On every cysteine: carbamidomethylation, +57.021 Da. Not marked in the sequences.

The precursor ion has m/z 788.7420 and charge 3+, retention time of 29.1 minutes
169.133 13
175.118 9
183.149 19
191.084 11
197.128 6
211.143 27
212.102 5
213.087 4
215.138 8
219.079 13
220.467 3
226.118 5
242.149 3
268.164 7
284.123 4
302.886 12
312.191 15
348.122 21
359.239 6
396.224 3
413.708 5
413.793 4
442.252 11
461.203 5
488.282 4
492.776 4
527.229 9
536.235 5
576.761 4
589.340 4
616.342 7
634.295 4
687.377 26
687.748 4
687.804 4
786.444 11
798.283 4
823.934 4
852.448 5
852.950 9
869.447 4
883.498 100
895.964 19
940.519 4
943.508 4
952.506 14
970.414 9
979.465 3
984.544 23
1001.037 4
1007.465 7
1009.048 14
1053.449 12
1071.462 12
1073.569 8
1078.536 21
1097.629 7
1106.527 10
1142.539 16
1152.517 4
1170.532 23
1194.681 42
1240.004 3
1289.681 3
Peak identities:
| m/z | ion |
|---|---|
| 883.498 | y8 |
| 1194.681 | y11 |
| 211.143 | internal-PL |
| 687.377 | y6 |
| 1170.532 | b11 |
| 984.544 | y9 |
| 348.122 | b3 |
| 183.149 | internal-PL-CO |
| 895.964 | y17^2 |
| 1142.539 | a11 |
| 312.191 | internal-PLT |
| 952.506 | y18^2 |
| 1009.048 | y19^2 |
| 219.079 | b2 |
| 169.133 | internal-VP-CO |
| 1053.449 | b10-H2O |
| 1071.462 | b10 |
| 786.444 | y7 |
| 191.084 | a2 |
| 442.252 | y8^2 |
| 1106.527 | b11-CH4SO |
| 852.950 | y16^2 13C |
| 970.414 | b9 |
| 175.118 | y1 |
| 215.138 | internal-LT |
| 1073.569 | y20^2 |
| 616.342 | y5 |
| 268.164 | internal-PVA |
| 1097.629 | y10 |
| 1007.465 | b10-CH4SO |
| 359.239 | y3 |
| 197.128 | internal-VP |
| 461.203 | b4 |
| 852.448 | y16^2 |
| 488.282 | y4 |
| 943.508 | y18-H2O^2 |
| 492.776 | y9^2 |
| 823.934 | y15^2 |
| 284.123 | b3-CH4SO |
| 1152.517 | b11-H2O |
| 396.224 | internal-PVAQ |
Best hit: M[+15.9949]AEILSGTETVPLTPVAQEALR + a sodium ion in place of a proton (+21.982 Da) (site open) (0.90)
Protein: Titin (Ttn, A2ASS6)
Position in protein: 33703-33724
Neutral mass: 2363.204 Da

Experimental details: Sample from Mus musculus. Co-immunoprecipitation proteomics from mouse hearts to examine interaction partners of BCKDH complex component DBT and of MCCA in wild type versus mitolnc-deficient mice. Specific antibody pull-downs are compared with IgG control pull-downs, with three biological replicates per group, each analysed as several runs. The peptides result from digestion with trypsin. Which instrument and fragmentation? Q Exactive and HCD.